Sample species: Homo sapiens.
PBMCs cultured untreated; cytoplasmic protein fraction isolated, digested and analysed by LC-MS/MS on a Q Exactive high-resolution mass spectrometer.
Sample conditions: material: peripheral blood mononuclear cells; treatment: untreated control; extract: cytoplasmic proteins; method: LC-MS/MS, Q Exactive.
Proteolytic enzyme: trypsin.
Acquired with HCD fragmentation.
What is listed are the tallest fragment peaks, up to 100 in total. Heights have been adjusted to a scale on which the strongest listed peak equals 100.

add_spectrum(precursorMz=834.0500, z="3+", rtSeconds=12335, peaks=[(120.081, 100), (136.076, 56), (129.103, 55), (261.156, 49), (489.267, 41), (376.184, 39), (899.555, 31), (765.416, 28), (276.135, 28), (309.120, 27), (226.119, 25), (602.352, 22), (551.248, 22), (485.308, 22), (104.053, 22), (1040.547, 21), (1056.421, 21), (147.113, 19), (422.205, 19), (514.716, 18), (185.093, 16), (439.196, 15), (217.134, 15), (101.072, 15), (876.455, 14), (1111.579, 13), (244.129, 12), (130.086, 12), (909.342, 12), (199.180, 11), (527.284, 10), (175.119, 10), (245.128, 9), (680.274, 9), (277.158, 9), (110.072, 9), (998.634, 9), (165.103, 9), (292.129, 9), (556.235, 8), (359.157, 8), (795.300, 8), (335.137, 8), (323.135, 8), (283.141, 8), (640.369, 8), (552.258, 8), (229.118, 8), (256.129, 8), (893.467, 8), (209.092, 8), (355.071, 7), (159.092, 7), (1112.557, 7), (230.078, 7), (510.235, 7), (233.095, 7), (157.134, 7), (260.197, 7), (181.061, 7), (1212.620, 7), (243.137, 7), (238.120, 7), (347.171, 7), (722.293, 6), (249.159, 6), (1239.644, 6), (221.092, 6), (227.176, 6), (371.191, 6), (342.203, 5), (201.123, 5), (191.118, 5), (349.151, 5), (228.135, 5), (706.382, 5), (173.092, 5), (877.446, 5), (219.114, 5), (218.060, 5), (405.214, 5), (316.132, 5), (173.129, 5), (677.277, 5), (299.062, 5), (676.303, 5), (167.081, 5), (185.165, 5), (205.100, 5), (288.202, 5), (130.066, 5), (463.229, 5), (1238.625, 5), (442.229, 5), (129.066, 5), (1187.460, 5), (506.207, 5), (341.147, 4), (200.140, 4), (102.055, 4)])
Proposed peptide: YGNKGC[Carbamidomethyl]N[Deamidated]GGFMTTAFQYIIDNK (0.99)
Modifications: carbamidomethylation on C6 and deamidation on N7
Calculated mass: 2499.1199 Da
Precursor mass error: +3.3 ppm
Matched intensity: 61%
Cleavages seen: 18 of 21
Neutral mass: 2499.128 Da
Order taken from the database: Y1-G2, G5-C6
Peak labels: [(101.072, "imm. Q"), (104.053, "imm. M"), (120.081, "imm. F"), (129.103, "y(1)-H2O"), (130.086, "y(1)-NH3"), (136.076, "imm. Y"), (147.113, "y(1)"), (173.092, "TA internal"), (191.118, "AF-CO internal"), (199.180, "II-CO internal"), (201.123, "ID-CO internal"), (205.100, "MT-CO internal"), (218.060, "GC[Carbamidomethyl] internal"), (219.114, "AF internal"), (221.092, "b(2)"), (227.176, "II internal"), (229.118, "ID internal"), (230.078, "DN internal"), (233.095, "MT internal"), (244.129, "y(2)-NH3"), (261.156, "y(2)"), (276.135, "FQ internal"), (292.129, "QY internal"), (335.137, "b(3)"), (342.203, "IID internal"), (347.171, "AFQ internal"), (359.157, "y(3)-NH3"), (376.184, "y(3)"), (405.214, "QYI internal"), (439.196, "FQY internal"), (463.229, "b(4)"), (489.267, "y(4)"), (510.235, "AFQY internal"), (602.352, "y(5)"), (680.274, "b(6)"), (722.293, "b(14)-NH3(2+)"), (765.416, "y(6)"), (795.300, "b(7)"), (876.455, "y(7)-NH3"), (893.467, "y(7)"), (909.342, "b(9)"), (1040.547, "y(8)"), (1056.421, "b(10)"), (1111.579, "y(9)"), (1187.460, "b(11)"), (1212.620, "y(10)")]